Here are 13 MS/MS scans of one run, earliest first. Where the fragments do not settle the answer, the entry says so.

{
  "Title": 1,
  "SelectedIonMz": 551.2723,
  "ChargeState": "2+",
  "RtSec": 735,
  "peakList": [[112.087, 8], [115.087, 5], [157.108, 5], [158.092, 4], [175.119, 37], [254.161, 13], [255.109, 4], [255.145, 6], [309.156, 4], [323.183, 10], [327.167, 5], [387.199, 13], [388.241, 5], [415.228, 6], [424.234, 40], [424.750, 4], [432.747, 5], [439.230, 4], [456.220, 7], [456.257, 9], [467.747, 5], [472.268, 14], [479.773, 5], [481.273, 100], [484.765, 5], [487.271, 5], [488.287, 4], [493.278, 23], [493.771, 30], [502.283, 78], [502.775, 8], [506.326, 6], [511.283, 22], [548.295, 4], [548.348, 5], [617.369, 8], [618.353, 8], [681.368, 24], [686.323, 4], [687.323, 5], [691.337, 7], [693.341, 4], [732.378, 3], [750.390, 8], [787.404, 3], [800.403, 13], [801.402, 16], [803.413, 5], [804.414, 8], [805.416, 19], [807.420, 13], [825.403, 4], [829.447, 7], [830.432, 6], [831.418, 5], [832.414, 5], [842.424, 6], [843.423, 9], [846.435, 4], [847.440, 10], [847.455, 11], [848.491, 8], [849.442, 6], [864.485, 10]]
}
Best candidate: unidentified

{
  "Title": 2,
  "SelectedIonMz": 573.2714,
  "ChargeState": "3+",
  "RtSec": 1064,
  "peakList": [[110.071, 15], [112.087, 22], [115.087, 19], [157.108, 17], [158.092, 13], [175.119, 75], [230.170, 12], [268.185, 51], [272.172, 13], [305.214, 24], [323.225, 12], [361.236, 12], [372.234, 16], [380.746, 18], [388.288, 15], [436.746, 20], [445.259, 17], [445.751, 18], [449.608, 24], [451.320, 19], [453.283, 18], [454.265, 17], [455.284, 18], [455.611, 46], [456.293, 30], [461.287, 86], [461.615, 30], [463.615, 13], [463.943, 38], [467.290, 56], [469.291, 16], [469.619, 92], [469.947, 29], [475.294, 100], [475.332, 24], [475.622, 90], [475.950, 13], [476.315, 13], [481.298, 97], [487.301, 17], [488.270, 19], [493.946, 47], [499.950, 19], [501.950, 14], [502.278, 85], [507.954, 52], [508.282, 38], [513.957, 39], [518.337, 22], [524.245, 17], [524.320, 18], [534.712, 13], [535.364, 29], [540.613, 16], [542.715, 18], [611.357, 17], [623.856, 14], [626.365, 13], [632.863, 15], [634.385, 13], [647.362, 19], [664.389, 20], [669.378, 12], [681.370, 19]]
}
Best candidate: not identified

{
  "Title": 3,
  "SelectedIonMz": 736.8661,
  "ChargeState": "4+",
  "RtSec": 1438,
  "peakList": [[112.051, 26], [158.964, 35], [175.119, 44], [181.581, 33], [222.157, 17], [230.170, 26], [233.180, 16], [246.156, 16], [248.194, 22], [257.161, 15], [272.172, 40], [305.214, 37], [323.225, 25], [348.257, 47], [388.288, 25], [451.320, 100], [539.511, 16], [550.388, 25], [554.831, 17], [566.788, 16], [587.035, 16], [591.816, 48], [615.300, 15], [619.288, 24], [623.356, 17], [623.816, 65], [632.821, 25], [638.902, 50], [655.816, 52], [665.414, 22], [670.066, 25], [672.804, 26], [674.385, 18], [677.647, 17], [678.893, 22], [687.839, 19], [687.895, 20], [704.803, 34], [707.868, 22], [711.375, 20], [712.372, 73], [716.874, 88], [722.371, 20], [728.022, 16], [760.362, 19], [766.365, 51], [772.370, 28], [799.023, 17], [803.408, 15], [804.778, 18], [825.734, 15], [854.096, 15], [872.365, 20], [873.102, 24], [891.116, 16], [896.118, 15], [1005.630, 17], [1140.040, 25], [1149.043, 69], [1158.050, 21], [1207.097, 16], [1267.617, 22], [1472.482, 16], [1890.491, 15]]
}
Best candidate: unassigned

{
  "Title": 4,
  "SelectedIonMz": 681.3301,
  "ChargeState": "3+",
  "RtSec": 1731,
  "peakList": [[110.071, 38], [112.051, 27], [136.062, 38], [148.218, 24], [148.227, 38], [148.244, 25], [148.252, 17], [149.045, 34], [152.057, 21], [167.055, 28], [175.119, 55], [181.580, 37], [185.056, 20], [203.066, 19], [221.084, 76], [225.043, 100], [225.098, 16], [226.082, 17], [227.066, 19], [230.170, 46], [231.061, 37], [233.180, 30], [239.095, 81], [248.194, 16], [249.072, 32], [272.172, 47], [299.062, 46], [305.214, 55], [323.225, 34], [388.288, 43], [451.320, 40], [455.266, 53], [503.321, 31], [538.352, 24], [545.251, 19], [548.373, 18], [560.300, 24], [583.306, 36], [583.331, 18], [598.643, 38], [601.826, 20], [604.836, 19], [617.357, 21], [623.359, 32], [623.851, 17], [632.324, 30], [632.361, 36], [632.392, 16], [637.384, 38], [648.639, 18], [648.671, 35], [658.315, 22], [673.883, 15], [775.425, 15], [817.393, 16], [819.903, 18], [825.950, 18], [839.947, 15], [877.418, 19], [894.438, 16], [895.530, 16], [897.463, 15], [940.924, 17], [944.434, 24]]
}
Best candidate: [TMTpro]-K[TMTpro]REPEDEGEDDD (confidence 45%)
Matched peaks:
ion	m/z
y2-H2O	231.061
y2	249.072
tag ion	305.214
b3-NH3²⁺	503.321
b6-NH3²⁺	673.883
b8²⁺	775.425
b9²⁺	839.947
b10²⁺	897.463

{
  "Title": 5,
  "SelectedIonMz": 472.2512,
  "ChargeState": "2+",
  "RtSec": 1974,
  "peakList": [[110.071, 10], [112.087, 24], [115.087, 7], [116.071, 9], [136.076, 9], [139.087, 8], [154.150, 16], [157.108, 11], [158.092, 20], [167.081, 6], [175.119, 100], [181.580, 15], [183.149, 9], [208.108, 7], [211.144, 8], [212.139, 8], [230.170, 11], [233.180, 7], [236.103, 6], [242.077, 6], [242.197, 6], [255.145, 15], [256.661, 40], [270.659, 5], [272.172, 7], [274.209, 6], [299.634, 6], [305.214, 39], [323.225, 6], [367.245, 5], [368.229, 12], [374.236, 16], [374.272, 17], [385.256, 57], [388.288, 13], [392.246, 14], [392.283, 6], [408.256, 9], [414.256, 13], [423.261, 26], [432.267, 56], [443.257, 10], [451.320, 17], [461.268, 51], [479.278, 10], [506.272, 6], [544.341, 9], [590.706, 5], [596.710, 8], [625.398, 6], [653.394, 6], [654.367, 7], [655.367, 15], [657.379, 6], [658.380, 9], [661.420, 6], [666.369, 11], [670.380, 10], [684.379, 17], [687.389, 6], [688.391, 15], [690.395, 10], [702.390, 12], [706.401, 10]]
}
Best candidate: unidentified

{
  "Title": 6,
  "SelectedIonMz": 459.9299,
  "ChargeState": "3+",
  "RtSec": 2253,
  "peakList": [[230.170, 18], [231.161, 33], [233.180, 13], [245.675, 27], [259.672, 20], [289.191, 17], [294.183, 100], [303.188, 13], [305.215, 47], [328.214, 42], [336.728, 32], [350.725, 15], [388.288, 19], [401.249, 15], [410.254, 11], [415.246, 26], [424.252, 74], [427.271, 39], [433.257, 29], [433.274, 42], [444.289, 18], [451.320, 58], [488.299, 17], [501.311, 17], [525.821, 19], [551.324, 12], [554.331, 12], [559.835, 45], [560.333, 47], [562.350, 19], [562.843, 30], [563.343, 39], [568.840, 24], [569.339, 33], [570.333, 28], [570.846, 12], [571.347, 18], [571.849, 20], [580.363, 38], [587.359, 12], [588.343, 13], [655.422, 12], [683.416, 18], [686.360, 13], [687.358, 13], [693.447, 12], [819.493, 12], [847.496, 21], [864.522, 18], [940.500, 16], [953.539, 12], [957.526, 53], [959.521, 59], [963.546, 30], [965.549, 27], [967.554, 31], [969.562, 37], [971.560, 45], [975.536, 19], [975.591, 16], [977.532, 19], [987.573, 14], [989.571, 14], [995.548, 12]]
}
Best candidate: unidentified

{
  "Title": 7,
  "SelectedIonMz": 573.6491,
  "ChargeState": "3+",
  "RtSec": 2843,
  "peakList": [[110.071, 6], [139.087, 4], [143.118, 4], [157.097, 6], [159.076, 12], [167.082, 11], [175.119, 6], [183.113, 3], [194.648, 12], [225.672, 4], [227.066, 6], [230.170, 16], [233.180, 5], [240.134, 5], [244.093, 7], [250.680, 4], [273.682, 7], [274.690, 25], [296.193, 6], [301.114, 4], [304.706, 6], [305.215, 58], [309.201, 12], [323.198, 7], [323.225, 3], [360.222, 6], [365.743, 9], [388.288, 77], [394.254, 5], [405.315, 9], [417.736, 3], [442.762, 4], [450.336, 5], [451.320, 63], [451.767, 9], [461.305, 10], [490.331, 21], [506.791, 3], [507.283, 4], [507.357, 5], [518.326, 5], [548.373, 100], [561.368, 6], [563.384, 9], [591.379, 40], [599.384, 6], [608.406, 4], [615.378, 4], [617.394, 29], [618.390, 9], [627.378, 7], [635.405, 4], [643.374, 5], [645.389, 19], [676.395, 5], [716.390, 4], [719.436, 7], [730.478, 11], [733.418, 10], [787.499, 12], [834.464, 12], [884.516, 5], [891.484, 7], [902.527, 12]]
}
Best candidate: no reliable match

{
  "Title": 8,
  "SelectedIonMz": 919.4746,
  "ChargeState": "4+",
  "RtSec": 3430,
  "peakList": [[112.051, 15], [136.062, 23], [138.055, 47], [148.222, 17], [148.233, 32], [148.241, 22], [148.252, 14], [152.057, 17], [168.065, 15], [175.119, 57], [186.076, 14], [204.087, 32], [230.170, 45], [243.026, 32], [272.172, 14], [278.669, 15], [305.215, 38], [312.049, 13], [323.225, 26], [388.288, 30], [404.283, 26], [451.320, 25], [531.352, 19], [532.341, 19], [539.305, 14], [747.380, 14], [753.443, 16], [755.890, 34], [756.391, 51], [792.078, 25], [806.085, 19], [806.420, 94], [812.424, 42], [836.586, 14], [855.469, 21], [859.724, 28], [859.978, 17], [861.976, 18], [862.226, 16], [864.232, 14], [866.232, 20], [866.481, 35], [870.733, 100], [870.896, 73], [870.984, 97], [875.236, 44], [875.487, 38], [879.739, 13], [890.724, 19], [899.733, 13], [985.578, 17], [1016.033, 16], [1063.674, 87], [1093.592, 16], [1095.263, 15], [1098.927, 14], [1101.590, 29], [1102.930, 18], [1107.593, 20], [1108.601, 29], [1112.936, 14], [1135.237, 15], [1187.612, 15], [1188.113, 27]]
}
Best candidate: not identified

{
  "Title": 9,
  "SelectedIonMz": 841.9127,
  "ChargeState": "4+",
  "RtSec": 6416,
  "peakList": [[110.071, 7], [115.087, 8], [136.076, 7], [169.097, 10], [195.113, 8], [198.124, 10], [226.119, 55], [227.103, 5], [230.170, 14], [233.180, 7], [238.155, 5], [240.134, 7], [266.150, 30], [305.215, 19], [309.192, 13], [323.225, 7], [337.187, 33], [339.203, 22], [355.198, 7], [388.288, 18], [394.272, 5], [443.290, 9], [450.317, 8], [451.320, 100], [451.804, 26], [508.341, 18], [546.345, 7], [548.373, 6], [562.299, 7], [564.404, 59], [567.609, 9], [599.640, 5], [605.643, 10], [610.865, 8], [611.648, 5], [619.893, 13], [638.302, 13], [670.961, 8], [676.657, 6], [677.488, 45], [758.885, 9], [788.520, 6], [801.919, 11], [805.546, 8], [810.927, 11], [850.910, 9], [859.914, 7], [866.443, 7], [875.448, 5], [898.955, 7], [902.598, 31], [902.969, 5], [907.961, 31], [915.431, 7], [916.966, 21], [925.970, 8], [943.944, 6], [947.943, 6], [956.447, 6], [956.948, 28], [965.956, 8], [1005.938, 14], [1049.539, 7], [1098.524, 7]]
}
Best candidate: unidentified

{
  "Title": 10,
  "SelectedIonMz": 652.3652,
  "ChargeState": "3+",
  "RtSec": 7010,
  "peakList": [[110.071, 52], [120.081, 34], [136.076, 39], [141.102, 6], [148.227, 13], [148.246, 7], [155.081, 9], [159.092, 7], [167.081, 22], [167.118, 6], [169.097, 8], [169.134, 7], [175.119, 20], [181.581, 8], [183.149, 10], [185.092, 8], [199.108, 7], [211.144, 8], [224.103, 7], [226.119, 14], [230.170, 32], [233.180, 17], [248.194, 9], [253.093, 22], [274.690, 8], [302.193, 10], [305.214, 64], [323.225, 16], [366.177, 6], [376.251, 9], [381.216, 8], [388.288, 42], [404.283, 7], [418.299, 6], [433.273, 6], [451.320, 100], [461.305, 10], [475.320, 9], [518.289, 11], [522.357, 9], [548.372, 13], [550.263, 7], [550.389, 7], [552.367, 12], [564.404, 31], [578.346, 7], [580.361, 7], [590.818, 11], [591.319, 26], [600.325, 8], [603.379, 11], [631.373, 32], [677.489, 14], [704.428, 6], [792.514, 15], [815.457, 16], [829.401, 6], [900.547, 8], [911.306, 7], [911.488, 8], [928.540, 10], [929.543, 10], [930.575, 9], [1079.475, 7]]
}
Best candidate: unassigned

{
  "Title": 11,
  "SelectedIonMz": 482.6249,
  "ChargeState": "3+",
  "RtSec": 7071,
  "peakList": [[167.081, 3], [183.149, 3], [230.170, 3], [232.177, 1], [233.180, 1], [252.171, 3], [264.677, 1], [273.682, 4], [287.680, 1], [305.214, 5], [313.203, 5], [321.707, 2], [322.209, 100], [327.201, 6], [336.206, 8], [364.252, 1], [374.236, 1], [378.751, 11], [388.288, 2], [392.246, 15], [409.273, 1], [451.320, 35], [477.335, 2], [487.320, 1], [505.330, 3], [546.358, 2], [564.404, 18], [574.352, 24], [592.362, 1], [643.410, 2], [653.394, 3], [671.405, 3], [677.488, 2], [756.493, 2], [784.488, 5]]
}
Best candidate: no confident match

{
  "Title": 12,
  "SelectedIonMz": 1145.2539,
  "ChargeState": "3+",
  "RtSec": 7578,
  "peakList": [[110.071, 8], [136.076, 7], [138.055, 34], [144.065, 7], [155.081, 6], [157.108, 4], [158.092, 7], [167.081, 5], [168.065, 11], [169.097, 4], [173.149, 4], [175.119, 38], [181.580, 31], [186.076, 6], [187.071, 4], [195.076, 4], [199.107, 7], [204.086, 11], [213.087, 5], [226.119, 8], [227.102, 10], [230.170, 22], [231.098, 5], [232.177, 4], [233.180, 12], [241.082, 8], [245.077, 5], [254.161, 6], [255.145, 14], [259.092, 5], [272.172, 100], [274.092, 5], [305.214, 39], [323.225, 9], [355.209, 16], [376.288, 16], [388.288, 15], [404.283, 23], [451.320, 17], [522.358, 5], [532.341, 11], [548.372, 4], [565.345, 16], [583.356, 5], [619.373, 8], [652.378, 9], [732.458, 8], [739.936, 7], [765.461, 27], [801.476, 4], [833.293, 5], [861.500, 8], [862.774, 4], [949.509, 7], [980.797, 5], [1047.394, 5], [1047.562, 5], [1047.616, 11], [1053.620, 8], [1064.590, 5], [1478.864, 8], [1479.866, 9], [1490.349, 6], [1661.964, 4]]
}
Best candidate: no reliable match

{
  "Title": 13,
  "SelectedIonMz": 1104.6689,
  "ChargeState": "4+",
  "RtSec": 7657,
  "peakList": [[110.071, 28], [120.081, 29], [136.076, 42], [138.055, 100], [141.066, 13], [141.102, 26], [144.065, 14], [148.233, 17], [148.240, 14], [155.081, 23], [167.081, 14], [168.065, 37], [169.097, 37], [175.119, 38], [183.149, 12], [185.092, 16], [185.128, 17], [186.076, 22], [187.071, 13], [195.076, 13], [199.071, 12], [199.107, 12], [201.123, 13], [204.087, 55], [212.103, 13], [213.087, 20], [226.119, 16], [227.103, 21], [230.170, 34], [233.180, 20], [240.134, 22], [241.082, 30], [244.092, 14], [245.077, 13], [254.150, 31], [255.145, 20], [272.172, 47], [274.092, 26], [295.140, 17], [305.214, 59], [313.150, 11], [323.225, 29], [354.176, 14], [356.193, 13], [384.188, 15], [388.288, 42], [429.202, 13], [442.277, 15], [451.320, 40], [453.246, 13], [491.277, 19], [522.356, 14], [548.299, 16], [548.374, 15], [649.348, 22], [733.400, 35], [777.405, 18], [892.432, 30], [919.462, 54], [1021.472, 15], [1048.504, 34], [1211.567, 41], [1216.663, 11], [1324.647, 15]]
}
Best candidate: no reliable match

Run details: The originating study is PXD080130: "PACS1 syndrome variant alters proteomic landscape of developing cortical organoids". Sample organism: Homo sapiens. Conditions of this sample: material: cortical organoids. Digestion: trypsin. The fragmentation method was HCD, and the measurements were made on Orbitrap Fusion Lumos.